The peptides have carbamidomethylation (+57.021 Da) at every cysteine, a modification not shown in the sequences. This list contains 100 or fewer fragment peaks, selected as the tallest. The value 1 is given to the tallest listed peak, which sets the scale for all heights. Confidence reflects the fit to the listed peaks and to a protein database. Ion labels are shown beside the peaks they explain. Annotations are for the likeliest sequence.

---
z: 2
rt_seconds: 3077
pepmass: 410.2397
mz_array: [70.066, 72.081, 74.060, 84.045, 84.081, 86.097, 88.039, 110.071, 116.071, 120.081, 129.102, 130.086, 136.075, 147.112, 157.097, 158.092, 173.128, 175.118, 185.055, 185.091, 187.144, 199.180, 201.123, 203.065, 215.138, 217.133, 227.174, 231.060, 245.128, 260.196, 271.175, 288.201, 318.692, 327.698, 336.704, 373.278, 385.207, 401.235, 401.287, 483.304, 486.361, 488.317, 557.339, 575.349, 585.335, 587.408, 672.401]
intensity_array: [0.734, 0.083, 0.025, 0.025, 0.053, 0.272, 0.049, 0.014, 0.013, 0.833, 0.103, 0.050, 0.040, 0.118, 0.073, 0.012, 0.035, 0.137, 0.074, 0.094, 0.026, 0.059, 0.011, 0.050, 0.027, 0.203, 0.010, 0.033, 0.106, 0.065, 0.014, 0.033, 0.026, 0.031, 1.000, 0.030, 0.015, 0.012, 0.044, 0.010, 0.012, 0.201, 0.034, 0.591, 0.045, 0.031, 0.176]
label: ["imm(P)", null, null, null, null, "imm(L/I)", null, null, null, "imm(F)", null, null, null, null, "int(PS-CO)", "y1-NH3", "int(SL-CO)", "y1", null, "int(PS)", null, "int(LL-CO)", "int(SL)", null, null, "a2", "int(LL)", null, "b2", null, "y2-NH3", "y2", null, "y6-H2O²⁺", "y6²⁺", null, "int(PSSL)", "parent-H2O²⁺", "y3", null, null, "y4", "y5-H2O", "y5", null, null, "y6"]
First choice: FPSSLLR
Est. probability: 99%
Modifications: none; Formula: C38H62N10O10; Error: -0.2 ppm; Matched intensity: 83%; Cleavages seen: 6 of 6; Measured neutral mass: 818.465 Da

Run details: Source organism: Nasonia vitripennis. For digestion, trypsin was used. For these measurements the instrument was Q Exactive HF.